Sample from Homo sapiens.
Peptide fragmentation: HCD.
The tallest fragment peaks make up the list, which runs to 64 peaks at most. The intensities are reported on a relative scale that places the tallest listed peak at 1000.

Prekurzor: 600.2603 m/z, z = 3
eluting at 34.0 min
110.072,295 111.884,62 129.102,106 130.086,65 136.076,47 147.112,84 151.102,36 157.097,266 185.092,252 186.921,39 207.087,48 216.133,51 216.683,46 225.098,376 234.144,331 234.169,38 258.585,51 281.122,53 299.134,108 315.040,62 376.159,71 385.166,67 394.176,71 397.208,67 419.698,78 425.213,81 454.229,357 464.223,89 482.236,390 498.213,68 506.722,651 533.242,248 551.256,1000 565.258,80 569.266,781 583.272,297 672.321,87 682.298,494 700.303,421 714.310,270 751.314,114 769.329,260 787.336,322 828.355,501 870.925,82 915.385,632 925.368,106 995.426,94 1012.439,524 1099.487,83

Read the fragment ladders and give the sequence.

Taking the precursor at m/z 600.2603 with its charge of 3+, we get a neutral mass of 1797.759 Da.

The y series is read from the C-terminus and starts from water plus a proton (19.018):
y1 147.112: +128.094 = K
y2 234.144: +87.032 = S
y3 397.208: +163.064 = Y
y4 454.229: +57.021 = G
y5 583.272: +129.043 = E
y6 714.310: +131.038 = M
y7 828.355: +114.045 = N
y8 915.385: +87.030 = S
y9 1012.439: +97.054 = P
Subtracting the last y ion from MH+: 786.33 = a gap that this step does not resolve

The b series is read from the N-terminus and starts from a proton (1.007):
b2 225.098: +224.091 = a gap (could be H + S, in either order)
b4 425.213: +200.115 = a gap (could be L/I + S, or T + V, in either order)
b5 482.236: +57.023 = G
b6 569.266: +87.030 = S
b7 700.303: +131.037 = M
b8 787.336: +87.033 = S

These steps get as far as (224.091 Da)(200.115 Da)GSMSPSNMEGYSK, leaving the gaps open.

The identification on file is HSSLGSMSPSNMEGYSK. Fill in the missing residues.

224.091 Da is HS, whose residues add up to 224.091.
200.115 Da is SL, whose residues add up to 200.116.
The peptide's calculated mass is 1797.766 Da.

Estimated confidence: firm
Ions assigned: y1 at 147.112 | y2 at 234.144 | y3 at 397.208 | y4 at 454.229 | y5 at 583.272 | y6 at 714.310 | y7 at 828.355 | y8 at 915.385 | y9 at 1012.439 | y9^2 at 506.722 | b2 at 225.098 | b4 at 425.213 | b5 at 482.236 | b6 at 569.266 | b7 at 700.303 | b8 at 787.336 | b8^2 at 394.176 | y1-H2O at 129.102 | y1-NH3 at 130.086 | y2-H2O at 216.133 | y5-H2O at 565.258 | y9-NH3^2 at 498.213 | b2-H2O at 207.087 | b5-H2O at 464.223 | b6-H2O at 551.256 | b7-H2O at 682.298 | b8-H2O at 769.329 | b8-H2O^2 at 385.166 | int. SP-CO at 157.097 | int. SP at 185.092 | int. PSN-H2O at 281.122 | int. PSN at 299.134 | immonium H at 110.072 | immonium Y at 136.076